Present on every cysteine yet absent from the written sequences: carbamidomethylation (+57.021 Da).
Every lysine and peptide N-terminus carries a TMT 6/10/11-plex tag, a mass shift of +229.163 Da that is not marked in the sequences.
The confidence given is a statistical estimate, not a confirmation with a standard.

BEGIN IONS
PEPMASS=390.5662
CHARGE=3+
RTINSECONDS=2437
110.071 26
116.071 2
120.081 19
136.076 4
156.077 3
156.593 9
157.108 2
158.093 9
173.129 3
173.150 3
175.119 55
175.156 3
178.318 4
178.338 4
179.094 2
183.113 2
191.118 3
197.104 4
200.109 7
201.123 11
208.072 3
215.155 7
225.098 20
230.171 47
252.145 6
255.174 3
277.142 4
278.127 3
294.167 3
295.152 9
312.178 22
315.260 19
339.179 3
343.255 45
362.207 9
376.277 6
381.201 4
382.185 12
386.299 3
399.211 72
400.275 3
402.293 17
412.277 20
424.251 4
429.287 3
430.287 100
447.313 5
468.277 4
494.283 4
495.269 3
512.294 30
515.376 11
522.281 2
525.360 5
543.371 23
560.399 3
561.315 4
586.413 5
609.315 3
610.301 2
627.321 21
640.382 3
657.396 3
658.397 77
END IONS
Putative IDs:
- LSLDLSHR, 99%
PTMs: only the fixed ones | Precursor mass error: +0.1 ppm | Cleavages seen: 7 of 7 | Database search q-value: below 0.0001 | Taxon: Homo sapiens | Measured neutral mass: 1168.677 Da
Ion assignments: 175.119 y1, 312.178 y2, 156.593 y2^2, 399.211 y3, 200.109 y3^2, 512.294 y4, 627.321 y5, 343.255 b1, 430.287 b2, 543.371 b3, 658.397 b4, 157.108 y1-H2O, 158.093 y1-NH3, 294.167 y2-H2O, 295.152 y2-NH3, 381.201 y3-H2O, 382.185 y3-NH3, 494.283 y4-H2O, 495.269 y4-NH3, 609.315 y5-H2O, 610.301 y5-NH3, 412.277 b2-H2O, 525.360 b3-H2O, 640.382 b4-H2O, 315.260 a1, 402.293 a2, 515.376 a3, 173.129 int. SL-CO, 183.113 int. SL-H2O, 197.104 int. SH-CO, 201.123 int. SL, 225.098 int. SH, 110.071 immonium H, 230.171 whole tag

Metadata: Sample from Homo sapiens. The sample: material: cultured cells. The peptides result from digestion with trypsin. MS instrument: Orbitrap Fusion Lumos | fragmentation: HCD.